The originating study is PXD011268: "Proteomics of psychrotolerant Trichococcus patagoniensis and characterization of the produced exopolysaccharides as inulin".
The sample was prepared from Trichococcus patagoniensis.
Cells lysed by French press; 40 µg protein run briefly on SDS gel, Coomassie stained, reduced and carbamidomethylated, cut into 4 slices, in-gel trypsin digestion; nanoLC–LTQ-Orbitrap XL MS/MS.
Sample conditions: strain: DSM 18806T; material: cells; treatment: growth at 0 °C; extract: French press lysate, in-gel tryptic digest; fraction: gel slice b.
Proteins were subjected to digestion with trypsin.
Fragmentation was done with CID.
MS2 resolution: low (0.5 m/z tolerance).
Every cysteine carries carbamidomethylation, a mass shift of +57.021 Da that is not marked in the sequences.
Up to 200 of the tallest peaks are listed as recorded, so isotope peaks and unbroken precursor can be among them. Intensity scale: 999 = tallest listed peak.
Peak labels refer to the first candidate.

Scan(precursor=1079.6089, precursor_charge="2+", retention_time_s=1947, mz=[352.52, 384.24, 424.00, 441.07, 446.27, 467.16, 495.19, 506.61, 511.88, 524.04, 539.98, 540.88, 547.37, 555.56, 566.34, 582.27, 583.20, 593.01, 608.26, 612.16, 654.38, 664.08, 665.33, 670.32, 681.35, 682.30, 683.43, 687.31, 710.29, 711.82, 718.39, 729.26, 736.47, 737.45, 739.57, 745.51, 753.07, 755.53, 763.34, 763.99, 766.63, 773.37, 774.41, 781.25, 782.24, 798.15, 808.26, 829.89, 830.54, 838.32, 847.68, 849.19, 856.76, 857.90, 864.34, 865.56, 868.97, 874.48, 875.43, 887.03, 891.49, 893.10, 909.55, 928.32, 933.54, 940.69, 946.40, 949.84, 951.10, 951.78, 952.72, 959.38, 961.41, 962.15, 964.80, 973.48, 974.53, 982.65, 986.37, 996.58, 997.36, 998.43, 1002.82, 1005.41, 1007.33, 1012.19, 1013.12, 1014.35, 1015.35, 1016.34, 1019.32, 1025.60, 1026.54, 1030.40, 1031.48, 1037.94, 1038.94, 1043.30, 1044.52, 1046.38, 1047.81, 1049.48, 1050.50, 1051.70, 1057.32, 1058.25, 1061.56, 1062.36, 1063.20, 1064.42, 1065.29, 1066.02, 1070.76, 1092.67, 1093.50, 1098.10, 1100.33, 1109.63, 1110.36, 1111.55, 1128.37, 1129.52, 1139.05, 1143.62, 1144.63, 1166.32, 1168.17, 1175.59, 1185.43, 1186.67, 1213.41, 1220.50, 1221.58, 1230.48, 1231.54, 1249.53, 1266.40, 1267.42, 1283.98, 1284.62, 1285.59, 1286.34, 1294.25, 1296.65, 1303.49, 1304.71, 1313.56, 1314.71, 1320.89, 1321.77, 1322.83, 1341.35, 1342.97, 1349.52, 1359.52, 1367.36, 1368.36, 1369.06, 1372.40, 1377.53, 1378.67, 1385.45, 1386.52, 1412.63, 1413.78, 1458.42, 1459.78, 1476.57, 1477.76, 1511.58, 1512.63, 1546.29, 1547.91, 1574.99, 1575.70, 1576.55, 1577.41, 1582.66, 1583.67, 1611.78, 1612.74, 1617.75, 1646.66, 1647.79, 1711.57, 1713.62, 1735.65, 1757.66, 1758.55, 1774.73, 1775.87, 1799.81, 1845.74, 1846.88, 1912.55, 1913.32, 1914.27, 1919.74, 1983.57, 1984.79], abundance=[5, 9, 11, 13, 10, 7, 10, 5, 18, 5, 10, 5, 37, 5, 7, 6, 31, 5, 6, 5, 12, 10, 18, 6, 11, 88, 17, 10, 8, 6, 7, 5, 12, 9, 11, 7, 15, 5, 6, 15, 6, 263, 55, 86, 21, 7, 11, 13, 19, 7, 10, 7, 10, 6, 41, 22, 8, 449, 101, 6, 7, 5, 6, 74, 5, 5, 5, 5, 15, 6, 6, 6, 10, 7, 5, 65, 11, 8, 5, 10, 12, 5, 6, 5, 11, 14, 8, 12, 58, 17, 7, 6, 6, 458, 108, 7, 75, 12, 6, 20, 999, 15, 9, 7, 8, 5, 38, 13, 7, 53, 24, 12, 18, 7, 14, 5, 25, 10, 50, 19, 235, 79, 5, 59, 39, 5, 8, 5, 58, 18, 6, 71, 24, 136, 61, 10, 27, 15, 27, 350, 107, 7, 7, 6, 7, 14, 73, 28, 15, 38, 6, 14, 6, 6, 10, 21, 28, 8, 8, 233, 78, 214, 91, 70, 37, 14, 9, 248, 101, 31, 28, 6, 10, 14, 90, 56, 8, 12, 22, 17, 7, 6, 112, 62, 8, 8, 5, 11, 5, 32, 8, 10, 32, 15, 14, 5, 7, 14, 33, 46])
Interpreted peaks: 583.20 b6, 682.30 b7, 683.43 b7 isotope, 773.37 y7, 774.41 y7 isotope, 781.25 b8, 782.24 b8 isotope, 874.48 y8, 875.43 y8 isotope, 928.32 b9, 973.48 y9, 974.53 y9 isotope, 1015.35 b10, 1016.34 b10 isotope, 1030.40 y10, 1031.48 y10 isotope, 1110.36 b11-H2O, 1111.55 b11-H2O isotope, 1128.37 b11, 1129.52 b11 isotope, 1185.43 b12, 1230.48 y12, 1231.54 y12 isotope, 1284.62 b13, 1285.59 b13 isotope, 1377.53 y13, 1378.67 y13 isotope, 1385.45 b14, 1386.52 b14 isotope, 1476.57 y14, 1477.76 y14 isotope, 1575.70 y15, 1576.55 y15 isotope, 1583.67 a16, 1646.66 y16, 1647.79 y16 isotope, 1774.73 y17, 1775.87 y17 isotope, 1845.74 y18, 1846.88 y18 isotope
Candidate sequences: {"KIAAQAVVM[+15.9949]SIGVTPETSLAR": "99%"}
Mods: oxidation on M9 | Elemental formula: C93H164N26O30S | Backbone bonds with an ion: 12 of 20 | Protein: NADPH-dependent 2,4-dienoyl-CoA reductase/sulfur reductase-like enzyme (C8U37_10848, A0A2T5IKY5) | Residues whose order the peaks leave open: K1-A3, P15-R21